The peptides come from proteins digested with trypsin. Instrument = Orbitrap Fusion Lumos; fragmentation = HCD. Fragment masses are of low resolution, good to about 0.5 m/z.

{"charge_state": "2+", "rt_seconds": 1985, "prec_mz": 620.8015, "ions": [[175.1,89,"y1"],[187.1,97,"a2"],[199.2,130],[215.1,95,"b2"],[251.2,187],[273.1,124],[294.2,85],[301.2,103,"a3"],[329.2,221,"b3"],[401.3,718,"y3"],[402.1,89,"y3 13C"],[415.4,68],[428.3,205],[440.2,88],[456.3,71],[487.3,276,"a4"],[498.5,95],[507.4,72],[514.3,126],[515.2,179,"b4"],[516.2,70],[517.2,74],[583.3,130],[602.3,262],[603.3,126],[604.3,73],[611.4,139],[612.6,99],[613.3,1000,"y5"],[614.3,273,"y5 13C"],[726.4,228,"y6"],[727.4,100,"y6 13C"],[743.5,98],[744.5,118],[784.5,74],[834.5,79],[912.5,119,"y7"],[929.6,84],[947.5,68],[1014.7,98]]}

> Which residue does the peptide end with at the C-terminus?
R, arginine.

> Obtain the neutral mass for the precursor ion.
In daltons, 1239.588, from (m/z − 1.00728) × 2.

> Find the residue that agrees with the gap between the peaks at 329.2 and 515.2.
The separation is 186.0, consistent with tryptophan (W) at residue mass 186.1.

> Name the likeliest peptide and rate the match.
VDNWIPDPER
Est. probability: 99%